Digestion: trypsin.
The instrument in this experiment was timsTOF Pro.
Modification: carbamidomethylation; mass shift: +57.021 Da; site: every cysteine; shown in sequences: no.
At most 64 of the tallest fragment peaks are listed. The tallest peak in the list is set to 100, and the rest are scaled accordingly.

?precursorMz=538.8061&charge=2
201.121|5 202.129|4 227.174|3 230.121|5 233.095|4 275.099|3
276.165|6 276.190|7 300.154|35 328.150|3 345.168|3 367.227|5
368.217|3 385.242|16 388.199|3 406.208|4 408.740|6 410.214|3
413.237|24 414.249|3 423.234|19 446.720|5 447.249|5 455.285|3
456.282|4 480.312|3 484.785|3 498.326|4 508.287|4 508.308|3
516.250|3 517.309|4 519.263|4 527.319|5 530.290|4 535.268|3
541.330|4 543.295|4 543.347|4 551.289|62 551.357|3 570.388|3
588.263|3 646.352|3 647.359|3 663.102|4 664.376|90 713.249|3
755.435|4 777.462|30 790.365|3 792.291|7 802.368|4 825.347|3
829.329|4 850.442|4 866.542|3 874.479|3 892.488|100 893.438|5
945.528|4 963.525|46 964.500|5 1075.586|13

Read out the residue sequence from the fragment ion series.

Precursor m/z = 538.8061, charge = 2+, neutral mass = 1075.598 Da.

y series | from C-terminus | start H2O + H+ (19.018):
y2 276.165: +257.147 = possibly E + K, or R + T (order not shown)
y3 423.234: +147.069 = F
y4 551.289: +128.055 = Q
y5 664.376: +113.087 = L/I
y6 777.462: +113.086 = L/I
y7 892.488: +115.026 = D
y8 963.525: +71.037 = A
Remainder from the last y ion to MH+: 113.08 = L/I

The b-ion series, read from the N-terminus, with a start of 1.007 (one proton):
b(n) 300.154: +299.147 = possibly L/I + W (order not shown)
b(n) 413.237: +113.083 = L/I

These steps get as far as LADLLQF[gap 257.147], leaving the gaps open. Each L may be isoleucine.

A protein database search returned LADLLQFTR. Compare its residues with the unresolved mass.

The gap of 257.147 is TR, calculated 257.149.
Peptide mass: 1075.603 Da (calculated).

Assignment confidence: near certain
Peaks accounted for:
mz,ion
227.174,int. LL
276.165,y2
300.154,b3
385.242,a4
406.208,y3-NH3
413.237,b4
423.234,y3
508.308,b5-H2O
530.290,precursor-NH3 2+
551.289,y4
647.359,y5-NH3
664.376,y5
777.462,y6
874.479,y7-H2O
892.488,y7
963.525,y8